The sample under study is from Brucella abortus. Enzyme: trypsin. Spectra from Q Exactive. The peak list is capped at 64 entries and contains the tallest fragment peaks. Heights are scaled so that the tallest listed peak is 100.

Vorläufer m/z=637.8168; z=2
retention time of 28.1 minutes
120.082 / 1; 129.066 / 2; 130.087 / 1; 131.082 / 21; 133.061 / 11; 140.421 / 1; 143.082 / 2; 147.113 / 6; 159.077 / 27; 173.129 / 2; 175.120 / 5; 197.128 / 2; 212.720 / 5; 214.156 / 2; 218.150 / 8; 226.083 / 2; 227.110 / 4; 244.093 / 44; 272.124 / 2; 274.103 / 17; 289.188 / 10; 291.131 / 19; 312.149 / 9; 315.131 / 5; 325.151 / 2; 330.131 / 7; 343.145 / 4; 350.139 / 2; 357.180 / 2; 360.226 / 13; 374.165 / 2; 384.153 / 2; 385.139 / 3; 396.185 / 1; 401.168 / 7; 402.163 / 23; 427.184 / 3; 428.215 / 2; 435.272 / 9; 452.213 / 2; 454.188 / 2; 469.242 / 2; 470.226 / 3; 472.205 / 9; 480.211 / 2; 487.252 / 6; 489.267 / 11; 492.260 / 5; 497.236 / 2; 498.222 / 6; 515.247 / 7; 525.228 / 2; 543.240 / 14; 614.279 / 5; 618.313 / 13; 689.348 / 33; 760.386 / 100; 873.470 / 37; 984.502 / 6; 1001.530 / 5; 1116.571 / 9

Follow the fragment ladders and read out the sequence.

With m/z 637.8168 and charge 2+, the precursor has a neutral mass of 1273.619 Da.

y ions read from the C-terminal end; the starting point is water plus a proton (19.018):
y1 147.113: +128.095 = K
y2 218.150: +71.037 = A
y3 289.188: +71.038 = A
y4 360.226: +71.038 = A
y5 489.267: +129.041 = E
y6 618.313: +129.046 = E
y7 689.348: +71.035 = A
y8 760.386: +71.038 = A
y9 873.470: +113.084 = L/I
y10 1001.530: +128.060 = Q
Remainder from the last y ion to MH+: 273.10 = a gap that could be C(+57.02) + L/I, or S + W

b-ion series, N-terminus onward, starting at 1.007 (a proton):
b2 159.077: +158.070 = a gap that could be A + S, or G + T
b3 274.103: +115.026 = D
b4 402.163: +128.060 = Q
b5 515.247: +113.084 = L/I

So far the sequence reads <gap 158.070>DQLAAEEAAAK, with masses in place of the unread parts. Mass does not tell L from I, so L stands for either.

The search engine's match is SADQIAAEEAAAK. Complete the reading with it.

SA accounts for the 158.070 gap (calc. 158.069).
Whole peptide: calculated 1273.615 Da, measured 1273.619.

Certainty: confident, 99%
Peak labels: 760.386 = y8; 244.093 = DQ internal; 873.470 = y9; 689.348 = y7; 159.077 = b2; 402.163 = b4; 131.082 = a2; 274.103 = b3; 360.226 = y4; 618.313 = y6; 489.267 = y5; 289.188 = y3; 218.150 = y2; 330.131 = AEE internal; 515.247 = b5; 401.168 = AAEE internal; 984.502 = y10-NH3; 498.222 = b5-NH3; 147.113 = y1; 487.252 = a5; 1001.530 = y10; 492.260 = y10-H2O(2+); 315.131 = ADQ internal; 385.139 = b4-NH3; 357.180 = DQI internal; 272.124 = AAE internal; 143.082 = AA internal; 497.236 = b5-H2O; 428.215 = ADQI internal; 384.153 = b4-H2O; 130.087 = y1-NH3